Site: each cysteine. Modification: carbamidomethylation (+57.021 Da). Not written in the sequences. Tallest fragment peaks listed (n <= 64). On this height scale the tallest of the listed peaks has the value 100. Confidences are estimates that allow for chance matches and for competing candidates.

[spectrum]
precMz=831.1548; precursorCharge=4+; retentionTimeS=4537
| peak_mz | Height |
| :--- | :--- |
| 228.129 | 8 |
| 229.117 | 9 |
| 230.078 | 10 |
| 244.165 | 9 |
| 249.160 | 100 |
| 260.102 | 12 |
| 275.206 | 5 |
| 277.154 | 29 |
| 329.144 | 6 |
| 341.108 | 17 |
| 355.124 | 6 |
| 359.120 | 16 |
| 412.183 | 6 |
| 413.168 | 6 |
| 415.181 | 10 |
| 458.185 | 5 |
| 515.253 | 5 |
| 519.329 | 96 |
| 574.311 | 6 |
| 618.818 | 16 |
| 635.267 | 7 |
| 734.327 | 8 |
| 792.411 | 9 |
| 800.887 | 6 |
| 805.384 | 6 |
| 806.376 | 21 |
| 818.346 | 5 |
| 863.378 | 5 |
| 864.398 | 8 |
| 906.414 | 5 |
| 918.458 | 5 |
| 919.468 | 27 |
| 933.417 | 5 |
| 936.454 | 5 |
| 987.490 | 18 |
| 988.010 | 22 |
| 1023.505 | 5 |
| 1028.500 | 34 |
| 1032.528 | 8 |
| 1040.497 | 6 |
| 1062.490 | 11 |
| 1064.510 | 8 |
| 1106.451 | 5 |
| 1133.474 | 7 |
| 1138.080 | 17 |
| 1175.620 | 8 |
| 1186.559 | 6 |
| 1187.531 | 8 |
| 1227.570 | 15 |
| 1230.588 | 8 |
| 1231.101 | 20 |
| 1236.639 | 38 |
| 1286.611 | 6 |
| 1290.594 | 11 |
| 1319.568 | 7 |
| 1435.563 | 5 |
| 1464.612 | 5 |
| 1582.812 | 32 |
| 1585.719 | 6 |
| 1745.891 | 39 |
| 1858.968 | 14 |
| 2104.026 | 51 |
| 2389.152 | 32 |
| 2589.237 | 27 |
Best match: YIENDVEADGLEDLYAEAHAAIREDPFKK [90%]
Chemical formula: C147H221N37O51; Theoretical neutral mass: 3320.5837 Da; Mass error: +1.9 ppm; Explained intensity: 42%; Protein match: Large ribosomal subunit protein uL18 C-terminal eukaryotes domain-containing protein (SMACR_05557, A0A8S8ZYM3); Residues: 64-92; Taxon: Sordaria macrospora; Residues whose order the peaks leave open: Y1-I2, E3-D5, A8-G10, L11-E12, A16-D25, P26-F27
Peaks accounted for: 275.21 [y2 +KK] | 519.33 [y4 +PF] | 1582.81 [y14] | 1745.89 [y15 +Y] | 1858.97 [y16 +L] | 987.49 [y17(2+) +D] | 277.15 [b2 +YI] | 635.27 [b5 +END] | 734.33 [b6 +V] | 863.38 [b7 +E] | 1106.45 [b10 +ADG] | 249.16 [a2] | 329.14 [int. NDV] | 341.11 [int. END-H2O] | 359.12 [int. END] | 415.18 [int. DVEA] | 458.19 [int. ENDV]

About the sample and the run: The sample analysed here came from Sordaria macrospora. Sample details: strain: R19027 (wild type); genotype: wild type; genome: PRJNA391581; material: mycelium; time: 7 days; medium: BMM liquid medium; method: trypsin digestion, pH 8. The peptides come from proteins digested with trypsin.